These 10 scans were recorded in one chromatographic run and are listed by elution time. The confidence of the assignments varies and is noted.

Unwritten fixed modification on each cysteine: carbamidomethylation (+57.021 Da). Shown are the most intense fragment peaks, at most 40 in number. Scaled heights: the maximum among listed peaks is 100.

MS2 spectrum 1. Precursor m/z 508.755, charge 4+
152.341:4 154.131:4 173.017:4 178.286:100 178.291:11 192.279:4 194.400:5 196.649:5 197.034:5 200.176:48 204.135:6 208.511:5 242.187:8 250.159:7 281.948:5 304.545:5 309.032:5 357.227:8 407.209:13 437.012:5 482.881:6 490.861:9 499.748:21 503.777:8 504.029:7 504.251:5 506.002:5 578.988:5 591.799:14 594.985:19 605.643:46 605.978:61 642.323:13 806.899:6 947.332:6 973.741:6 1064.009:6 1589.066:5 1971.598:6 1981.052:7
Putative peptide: no peptide assigned
Neutral mass: 2030.991 Da

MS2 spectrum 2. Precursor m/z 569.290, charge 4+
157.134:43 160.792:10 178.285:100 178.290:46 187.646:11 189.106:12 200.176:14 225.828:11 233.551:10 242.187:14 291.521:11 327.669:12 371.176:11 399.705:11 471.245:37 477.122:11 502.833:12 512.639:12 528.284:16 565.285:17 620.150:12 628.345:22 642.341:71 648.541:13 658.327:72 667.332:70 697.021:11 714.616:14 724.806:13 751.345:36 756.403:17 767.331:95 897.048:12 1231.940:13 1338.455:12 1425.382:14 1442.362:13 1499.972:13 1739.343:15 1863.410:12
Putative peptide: no confident match
Neutral mass: 2273.131 Da

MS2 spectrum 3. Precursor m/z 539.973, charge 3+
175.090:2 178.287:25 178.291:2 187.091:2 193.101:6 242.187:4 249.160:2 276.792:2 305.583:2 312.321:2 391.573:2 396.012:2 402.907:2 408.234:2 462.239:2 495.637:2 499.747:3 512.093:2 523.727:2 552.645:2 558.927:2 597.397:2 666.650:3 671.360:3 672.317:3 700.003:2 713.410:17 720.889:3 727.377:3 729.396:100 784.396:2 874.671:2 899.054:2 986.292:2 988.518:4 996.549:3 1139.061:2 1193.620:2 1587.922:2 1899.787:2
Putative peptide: no reliable match
Neutral mass: 1616.897 Da

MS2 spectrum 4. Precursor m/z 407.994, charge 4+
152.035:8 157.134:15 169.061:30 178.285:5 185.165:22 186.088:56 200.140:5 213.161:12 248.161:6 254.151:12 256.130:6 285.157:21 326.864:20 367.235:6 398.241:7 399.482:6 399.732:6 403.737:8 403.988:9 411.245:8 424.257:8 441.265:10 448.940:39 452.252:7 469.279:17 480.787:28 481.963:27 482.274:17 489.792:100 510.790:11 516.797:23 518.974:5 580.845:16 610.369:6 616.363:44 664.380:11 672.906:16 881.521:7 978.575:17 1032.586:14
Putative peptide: no peptide assigned
Neutral mass: 1627.947 Da

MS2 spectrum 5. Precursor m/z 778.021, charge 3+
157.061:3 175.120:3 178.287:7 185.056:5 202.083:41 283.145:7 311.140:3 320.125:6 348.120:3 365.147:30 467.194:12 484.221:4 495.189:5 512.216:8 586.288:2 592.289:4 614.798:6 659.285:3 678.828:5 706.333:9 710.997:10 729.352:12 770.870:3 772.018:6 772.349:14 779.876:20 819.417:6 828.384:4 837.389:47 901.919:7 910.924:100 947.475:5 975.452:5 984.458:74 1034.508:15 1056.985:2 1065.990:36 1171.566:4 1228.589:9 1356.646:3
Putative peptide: unassigned
Neutral mass: 2331.041 Da

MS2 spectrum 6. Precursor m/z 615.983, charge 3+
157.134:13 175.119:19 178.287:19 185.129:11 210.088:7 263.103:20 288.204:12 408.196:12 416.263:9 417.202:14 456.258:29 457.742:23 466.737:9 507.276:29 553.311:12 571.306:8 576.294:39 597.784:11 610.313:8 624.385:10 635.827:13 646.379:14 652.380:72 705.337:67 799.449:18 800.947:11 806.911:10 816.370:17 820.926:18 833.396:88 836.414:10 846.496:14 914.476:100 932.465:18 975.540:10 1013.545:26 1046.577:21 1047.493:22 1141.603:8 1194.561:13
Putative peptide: no confident match
Neutral mass: 1844.927 Da

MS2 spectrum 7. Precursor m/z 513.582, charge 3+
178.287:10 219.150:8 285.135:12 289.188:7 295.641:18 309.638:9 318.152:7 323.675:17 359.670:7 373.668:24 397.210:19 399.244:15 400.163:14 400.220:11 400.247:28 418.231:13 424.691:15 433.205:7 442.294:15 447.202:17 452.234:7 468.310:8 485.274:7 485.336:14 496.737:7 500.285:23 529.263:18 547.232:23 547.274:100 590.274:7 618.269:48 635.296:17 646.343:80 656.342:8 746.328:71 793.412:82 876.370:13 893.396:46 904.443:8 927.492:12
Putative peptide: not identified
Neutral mass: 1537.724 Da

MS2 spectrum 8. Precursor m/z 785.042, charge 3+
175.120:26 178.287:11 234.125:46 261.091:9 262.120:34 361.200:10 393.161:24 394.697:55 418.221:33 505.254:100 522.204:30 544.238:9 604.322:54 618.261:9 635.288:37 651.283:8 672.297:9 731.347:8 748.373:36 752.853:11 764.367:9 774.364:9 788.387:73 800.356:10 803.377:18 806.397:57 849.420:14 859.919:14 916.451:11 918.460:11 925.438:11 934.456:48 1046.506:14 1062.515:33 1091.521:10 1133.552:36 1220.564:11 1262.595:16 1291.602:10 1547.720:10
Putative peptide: no confident match
Neutral mass: 2352.104 Da

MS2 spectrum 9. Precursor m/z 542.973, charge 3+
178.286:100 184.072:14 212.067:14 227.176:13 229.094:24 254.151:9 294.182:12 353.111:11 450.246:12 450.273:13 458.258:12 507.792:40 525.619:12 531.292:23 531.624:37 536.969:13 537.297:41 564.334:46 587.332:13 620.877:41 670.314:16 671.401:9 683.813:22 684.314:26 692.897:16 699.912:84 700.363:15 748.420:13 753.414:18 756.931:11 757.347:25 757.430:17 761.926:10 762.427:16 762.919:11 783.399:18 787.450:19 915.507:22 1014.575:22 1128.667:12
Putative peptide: no peptide assigned
Neutral mass: 1625.897 Da

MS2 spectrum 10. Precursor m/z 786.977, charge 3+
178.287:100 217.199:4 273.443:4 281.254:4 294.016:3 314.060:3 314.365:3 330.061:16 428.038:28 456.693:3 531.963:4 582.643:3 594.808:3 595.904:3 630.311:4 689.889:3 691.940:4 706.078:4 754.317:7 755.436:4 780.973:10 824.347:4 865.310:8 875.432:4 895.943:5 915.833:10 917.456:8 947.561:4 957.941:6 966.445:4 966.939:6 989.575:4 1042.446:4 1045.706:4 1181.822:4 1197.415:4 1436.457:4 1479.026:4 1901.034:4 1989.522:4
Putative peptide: unassigned
Neutral mass: 2357.909 Da

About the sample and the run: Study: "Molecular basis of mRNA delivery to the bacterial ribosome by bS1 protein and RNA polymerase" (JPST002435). Organism: Escherichia coli. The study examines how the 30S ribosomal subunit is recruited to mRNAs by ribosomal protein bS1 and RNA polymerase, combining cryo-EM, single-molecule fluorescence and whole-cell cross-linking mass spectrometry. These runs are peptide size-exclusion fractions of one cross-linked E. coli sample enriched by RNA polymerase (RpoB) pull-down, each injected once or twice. Sample conditions: fraction: peptide SEC fraction 10. Cleaved with trypsin. How were the spectra acquired? On Orbitrap Fusion Lumos, using HCD.